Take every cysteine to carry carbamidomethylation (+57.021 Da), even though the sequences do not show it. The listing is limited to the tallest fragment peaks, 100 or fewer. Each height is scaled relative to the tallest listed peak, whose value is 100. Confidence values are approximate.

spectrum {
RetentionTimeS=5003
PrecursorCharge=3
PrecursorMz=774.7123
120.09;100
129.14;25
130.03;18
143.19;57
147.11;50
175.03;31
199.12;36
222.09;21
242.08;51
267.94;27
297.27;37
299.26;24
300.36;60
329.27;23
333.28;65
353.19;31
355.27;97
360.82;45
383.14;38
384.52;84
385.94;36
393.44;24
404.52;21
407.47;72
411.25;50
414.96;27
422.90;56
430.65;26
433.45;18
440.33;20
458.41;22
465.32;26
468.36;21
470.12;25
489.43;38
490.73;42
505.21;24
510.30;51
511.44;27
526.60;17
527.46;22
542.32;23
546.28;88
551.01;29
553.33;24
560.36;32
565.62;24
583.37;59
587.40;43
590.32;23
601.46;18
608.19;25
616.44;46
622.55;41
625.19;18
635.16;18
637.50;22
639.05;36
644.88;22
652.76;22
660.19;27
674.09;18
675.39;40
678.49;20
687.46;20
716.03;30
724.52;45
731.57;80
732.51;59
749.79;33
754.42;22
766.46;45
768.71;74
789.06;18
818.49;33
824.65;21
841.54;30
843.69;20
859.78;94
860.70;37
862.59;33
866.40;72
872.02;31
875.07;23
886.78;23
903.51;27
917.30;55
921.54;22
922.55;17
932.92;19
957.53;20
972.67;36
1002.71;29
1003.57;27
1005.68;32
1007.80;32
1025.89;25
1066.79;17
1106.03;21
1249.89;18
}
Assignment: MTPQEACSLFGQLQANGATGIK (99%)
PTMs: only the fixed ones
Elemental formula: C98H160N28O33S2
Calculated monoisotopic mass: 2321.1144 Da
Error: +0.3 ppm
Intensity explained: 21%
Bonds covered: 10 of 21
Precursor neutral mass: 2321.115 Da
Peak assignments: 120.09 [imm. F] | 129.14 [y1-H2O] | 147.11 [y1] | 299.26 [y3-H2O] | 430.65 [y9++] | 440.33 [b4-H2O] | 458.41 [b4] | 489.43 [y5] | 546.28 [y6] | 551.01 [y11++] | 587.40 [b5] | 731.57 [y8] | 818.49 [b7] | 859.78 [y9] | 860.70 [y9 iso1] | 972.67 [y10]

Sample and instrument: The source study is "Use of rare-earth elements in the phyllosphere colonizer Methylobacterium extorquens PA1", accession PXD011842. The origin of the sample is Methylorubrum extorquens PA1. Sample details: strain: PA1; material: bacterial cells. The digest was prepared with trypsin. Acquisition: HCD on Orbitrap Fusion. Fragment m/z values are accurate only to about 0.5.